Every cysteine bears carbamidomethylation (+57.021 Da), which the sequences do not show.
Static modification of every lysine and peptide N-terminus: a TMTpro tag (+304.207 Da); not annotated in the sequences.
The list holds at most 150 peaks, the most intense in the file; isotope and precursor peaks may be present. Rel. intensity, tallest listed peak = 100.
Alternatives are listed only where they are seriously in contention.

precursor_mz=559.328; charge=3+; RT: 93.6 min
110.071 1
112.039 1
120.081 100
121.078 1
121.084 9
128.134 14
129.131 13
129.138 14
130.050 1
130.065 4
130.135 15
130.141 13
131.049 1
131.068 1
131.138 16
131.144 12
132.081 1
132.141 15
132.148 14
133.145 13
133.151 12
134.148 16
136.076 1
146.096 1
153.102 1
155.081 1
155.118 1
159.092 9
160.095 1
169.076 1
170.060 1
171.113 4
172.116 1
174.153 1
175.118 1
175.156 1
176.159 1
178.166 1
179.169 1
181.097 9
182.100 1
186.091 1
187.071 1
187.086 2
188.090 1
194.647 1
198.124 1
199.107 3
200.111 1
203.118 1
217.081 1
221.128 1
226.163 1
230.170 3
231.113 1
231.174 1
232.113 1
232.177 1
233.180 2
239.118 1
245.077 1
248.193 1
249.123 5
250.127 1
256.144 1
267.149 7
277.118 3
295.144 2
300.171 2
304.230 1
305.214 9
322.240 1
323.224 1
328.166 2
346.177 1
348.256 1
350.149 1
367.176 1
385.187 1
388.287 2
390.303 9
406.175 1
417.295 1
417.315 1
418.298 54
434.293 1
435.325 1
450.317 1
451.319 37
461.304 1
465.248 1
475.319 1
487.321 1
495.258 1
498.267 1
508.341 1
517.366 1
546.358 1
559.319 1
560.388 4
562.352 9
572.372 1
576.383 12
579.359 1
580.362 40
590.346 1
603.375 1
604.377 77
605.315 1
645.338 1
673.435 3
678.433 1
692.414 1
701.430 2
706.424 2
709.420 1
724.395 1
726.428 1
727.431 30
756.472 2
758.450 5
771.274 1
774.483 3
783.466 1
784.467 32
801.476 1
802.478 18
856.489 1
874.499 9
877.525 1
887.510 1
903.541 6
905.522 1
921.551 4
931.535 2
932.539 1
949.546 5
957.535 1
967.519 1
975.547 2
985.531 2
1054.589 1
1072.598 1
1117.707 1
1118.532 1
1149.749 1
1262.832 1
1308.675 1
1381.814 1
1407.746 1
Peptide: LWPTFFEK
Match probability: 0.99
PTMs: only the fixed ones | Explained intensity: 90% | Bond coverage: 7 of 7 | Species: Rattus norvegicus | Order not shown by the fragments: none
Fragment assignments: imm F = 120.08; imm F M+1 = 121.08; reporter ion = 128.13; reporter ion = 129.13; reporter ion = 129.14; reporter ion = 130.14; reporter ion = 130.14; reporter ion = 131.14; reporter ion = 131.14; reporter ion = 132.14; reporter ion = 132.15; reporter ion = 133.15; reporter ion = 133.15; reporter ion = 134.15; imm W = 159.09; imm W M+1 = 160.10; internal PT-28 = 171.11; internal PT-28 M+1 = 172.12; internal PT-18 = 181.10; internal PT-18 M+1 = 182.10; internal PT = 199.11; internal PT M+1 = 200.11; internal TF-28 = 221.13; y_1^2 = 226.16; internal TF-18 = 231.11; internal TF = 249.12; internal TF M+1 = 250.13; internal FF-28 = 267.15; internal FE = 277.12; internal FF = 295.14; tag ion = 305.21; internal PTF-18 = 328.17; internal PTF = 346.18; internal WPT-18 = 367.18; internal WPT = 385.19; a_1 = 390.30; b_1 = 418.30; y_1-17 = 434.29; y_1 = 451.32; y_2-18 = 562.35; a_2 = 576.38; y_2 = 580.36; b_2 = 604.38; a_3 = 673.44; b_3 = 701.43; y_3-18 = 709.42; y_3 = 727.43; a_4 = 774.48; b_4-18 = 784.47; b_4 = 802.48; y_4-18 = 856.49; y_4 = 874.50; a_5 = 921.55; b_5-18 = 931.54; b_5-18 M+1 = 932.54; b_5 = 949.55; y_5-18 = 957.54; y_5 = 975.55; y_6-18 = 1054.59; y_6 = 1072.60

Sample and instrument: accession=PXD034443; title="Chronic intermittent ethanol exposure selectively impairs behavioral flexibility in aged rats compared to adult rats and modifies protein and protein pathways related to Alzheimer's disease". The sample under study is from Rattus norvegicus. Conditions of this sample: material: hippocampus; time: aged (70 weeks old at start); tmt mix: ethanol gavage and water gavage rats; fraction: 24. Digestion protease: trypsin. Instrument of acquisition: Q Exactive HF.